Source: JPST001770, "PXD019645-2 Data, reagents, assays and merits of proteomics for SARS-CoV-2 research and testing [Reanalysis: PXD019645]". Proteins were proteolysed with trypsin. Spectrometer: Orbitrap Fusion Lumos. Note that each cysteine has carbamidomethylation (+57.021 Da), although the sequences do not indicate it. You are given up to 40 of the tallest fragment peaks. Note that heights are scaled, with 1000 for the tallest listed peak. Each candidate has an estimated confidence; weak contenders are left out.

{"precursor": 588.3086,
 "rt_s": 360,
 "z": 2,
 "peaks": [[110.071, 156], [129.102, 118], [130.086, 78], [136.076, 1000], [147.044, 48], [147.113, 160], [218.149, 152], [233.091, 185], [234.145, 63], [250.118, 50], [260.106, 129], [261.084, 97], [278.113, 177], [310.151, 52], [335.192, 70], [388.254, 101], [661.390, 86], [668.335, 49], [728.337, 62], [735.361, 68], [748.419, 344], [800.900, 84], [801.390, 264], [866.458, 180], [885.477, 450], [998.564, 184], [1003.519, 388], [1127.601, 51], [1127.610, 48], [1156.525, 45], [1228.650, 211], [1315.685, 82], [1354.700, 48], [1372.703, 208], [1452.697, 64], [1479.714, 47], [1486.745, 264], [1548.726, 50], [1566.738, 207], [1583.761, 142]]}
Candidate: TAHGDFVLTSK
Estimated confidence: 99%
Not ruled out: none close
Elemental formula: C52H82N14O17
Calculated monoisotopic mass: 1174.5982 Da
Share of listed intensity explained: 21%
Cleavages seen: 6 of 10
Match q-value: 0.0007
Ion assignments: immonium H = 110.071, y1-H2O = 129.102, y1-NH3 = 130.086, y1 = 147.113, y2 = 234.145, b3 = 310.151, y3 = 335.192, b7 = 728.337, y8 = 866.458, y9 = 1003.519